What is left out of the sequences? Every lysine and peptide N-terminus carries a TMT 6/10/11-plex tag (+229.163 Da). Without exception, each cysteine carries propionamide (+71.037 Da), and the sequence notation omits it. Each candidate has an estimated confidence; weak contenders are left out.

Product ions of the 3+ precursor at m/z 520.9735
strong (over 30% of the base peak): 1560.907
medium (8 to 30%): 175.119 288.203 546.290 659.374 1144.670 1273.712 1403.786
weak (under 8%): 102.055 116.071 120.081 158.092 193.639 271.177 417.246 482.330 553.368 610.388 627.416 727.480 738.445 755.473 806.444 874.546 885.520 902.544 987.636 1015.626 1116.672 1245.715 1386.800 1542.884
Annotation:
175.12 → y1 +R
288.20 → y2 +L
417.25 → y3 +E
546.29 → y4 +E
659.37 → y5 +L
806.44 → y6 +F
193.64 → b1^2 +R
627.42 → b4 +LAG
755.47 → b5 +Q
902.54 → b6 +F
1015.63 → b7 +L
1144.67 → b8 +E
1273.71 → b9 +E
1386.80 → b10 +L
158.09 → y1-NH3
271.18 → y2-NH3
482.33 → b2-NH3
553.37 → b3-NH3
610.39 → b4-NH3
738.45 → b5-NH3
885.52 → b6-NH3
727.48 → a5
874.55 → a6
987.64 → a7
1116.67 → a8
1245.72 → a9
1560.91 → precursor
102.06 → Imm-E
120.08 → Imm-F
ID: RLAGQFLEELR
Confidence: 0.99
Other candidates: -
PTMs: only the fixed ones
Formula: C67[13C]4H118N19[15N]O19
Monoisotopic mass: 1559.8987 Da
Mass error: +0.0 ppm
Explained intensity: 95%
Bonds covered: 8 of 10
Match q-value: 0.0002
From protein: Myelin-oligodendrocyte glycoprotein (Mog, Q61885)
Location: 233-243
Observed mass: 1559.899 Da

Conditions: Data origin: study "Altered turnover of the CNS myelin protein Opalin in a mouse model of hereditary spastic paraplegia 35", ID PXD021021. Taxon: Mus musculus. Digestion was done with trypsin. Measurements were performed with LTQ Orbitrap Velos as the instrument. Where isotope peaks gave a fragment's charge, it was converted to its singly charged m/z.